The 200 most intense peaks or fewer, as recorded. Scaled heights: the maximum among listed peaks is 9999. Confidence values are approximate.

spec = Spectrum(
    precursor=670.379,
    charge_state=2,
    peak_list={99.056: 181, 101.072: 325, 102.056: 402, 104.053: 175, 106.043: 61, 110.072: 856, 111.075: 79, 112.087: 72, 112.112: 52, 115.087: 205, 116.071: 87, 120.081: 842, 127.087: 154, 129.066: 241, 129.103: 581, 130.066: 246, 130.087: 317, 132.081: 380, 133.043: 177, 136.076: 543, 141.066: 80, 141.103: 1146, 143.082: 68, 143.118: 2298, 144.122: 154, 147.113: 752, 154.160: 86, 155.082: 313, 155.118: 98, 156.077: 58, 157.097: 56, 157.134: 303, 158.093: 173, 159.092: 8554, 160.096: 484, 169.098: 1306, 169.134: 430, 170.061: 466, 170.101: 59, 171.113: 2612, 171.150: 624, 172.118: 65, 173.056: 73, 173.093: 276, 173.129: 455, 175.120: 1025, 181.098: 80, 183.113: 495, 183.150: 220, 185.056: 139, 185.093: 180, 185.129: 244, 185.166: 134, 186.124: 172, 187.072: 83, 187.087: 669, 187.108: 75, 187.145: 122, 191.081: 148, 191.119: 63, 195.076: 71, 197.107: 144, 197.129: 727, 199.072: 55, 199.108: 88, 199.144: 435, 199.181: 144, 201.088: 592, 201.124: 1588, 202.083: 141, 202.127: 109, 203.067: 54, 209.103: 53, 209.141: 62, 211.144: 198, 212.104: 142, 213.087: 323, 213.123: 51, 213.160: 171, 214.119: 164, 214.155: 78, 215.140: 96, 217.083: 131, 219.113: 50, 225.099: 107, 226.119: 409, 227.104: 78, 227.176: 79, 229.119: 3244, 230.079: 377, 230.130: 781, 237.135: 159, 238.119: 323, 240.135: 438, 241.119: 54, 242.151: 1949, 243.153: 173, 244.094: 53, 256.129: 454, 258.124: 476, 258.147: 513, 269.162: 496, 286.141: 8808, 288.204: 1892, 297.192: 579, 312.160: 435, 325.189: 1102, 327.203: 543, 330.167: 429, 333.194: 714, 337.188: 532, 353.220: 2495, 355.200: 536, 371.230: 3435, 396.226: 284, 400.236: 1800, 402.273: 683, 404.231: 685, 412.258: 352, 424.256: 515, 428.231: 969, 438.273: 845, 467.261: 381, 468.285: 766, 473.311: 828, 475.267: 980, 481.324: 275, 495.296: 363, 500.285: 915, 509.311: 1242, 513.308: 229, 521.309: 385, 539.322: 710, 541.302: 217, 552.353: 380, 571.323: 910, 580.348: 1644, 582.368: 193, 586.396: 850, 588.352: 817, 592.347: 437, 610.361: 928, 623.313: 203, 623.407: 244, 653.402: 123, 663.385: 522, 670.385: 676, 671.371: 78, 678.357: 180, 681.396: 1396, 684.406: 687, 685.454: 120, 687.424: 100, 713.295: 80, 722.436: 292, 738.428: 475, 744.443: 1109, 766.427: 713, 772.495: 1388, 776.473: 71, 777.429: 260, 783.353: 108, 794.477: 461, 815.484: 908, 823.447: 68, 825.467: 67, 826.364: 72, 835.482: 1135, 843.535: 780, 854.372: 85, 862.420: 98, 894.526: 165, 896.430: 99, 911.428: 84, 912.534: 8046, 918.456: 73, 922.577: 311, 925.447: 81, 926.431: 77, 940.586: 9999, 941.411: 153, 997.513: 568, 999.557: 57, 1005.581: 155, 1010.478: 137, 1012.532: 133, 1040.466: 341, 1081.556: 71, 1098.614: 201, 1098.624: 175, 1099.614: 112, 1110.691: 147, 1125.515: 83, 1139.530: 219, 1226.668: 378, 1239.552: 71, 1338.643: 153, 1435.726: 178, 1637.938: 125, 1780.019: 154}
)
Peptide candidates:
1. IGAWPAGVLAAWK, firm, 99%
Calculated monoisotopic mass: 1338.7448 Da; Species: Streptomyces rimosus; Neutral mass: 1338.743 Da
Marked peaks:
159.092,imm(W)
912.534,y9
171.113,b2
143.118,a2
242.151,b3
400.236,a4
509.311,int PAGVLA
744.443,y7
325.189,int PAGV
475.267,y4
428.231,b4
571.323,y5-NH3
815.484,y8
438.273,int PAGVL
588.352,y5
147.113,y1
333.194,y2
404.231,y3
670.385,prec²⁺
129.103,y1-H2O
160.096,imm(W)+i
226.119,int PAG
1226.668,y12
130.087,y1-NH3
541.302,y10-NH3²⁺
1098.614,y10
243.153,b3+i
144.122,a2+i
1099.614,y10+i
687.424,y6
214.155,a3
172.118,b2+i

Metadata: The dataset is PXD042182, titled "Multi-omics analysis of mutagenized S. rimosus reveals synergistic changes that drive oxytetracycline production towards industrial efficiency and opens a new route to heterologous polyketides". Material from Streptomyces rimosus subsp. rimosus was analysed. Sample details: material: cells. Digestion: trypsin. Analysis was carried out on Q Exactive HF. Multiply charged fragments may be listed at their singly charged m/z, since the data were charge-deconvoluted.